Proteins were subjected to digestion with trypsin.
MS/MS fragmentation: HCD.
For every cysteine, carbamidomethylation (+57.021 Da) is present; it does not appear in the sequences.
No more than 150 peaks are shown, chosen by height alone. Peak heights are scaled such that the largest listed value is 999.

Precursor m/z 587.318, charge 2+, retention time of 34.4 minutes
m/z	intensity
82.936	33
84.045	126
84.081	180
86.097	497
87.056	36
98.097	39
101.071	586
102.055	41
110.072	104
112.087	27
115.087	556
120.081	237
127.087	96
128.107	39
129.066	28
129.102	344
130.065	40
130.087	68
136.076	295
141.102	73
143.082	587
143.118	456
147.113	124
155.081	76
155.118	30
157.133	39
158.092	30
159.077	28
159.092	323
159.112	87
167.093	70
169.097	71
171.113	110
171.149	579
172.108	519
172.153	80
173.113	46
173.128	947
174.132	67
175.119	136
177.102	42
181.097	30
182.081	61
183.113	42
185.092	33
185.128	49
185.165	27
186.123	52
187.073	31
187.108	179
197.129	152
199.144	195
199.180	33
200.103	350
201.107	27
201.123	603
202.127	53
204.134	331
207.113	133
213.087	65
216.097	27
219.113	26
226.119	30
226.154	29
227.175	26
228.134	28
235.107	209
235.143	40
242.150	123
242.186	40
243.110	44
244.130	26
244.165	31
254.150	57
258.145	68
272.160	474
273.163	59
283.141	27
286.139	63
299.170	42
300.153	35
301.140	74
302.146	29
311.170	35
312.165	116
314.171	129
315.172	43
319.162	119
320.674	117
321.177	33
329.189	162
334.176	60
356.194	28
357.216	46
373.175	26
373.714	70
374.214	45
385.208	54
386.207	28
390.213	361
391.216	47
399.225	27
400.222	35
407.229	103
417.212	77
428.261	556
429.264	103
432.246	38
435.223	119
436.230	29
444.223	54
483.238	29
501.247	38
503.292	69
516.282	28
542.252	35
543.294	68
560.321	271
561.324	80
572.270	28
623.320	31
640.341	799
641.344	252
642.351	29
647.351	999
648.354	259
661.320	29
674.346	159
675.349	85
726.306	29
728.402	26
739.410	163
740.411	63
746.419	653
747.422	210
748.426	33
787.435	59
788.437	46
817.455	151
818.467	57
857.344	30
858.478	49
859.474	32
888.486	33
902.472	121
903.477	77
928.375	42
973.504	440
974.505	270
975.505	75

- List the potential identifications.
  TVAYVPDVPGR - near certain

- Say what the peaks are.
  175.12 y1 +R | 329.19 y3 +PG | 428.26 y4 +V | 640.34 y6 +PD | 320.67 y6++ | 739.41 y7 +V | 902.47 y8 +Y | 973.50 y9 +A | 201.12 b2 +TV | 272.16 b3 +A | 435.22 b4 +Y | 158.09 y1-NH3 | 312.17 y3-NH3 | 623.32 y6-NH3 | 183.11 b2-H2O | 254.15 b3-H2O | 417.21 b4-H2O | 516.28 b5-H2O | 173.13 a2 | 244.17 a3 | 407.23 a4 | 334.18 internal VAY | 112.09 immonium R-NH3 | 136.08 immonium Y | 174.13 a2 M+1 | 202.13 b2 M+1 | 273.16 b3 M+1 | 321.18 y6++ M+1 | 429.26 y4 M+1 | 436.23 b4 M+1 | 641.34 y6 M+1 | 642.35 y6 M+2 | 740.41 y7 M+1 | 903.48 y8 M+1 | 974.51 y9 M+1 | 975.51 y9 M+2

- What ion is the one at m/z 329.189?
  m/z 329.189 represents y3, namely the last 3 residues (PGR), charge 1+.

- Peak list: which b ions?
  b2, b3 and b4.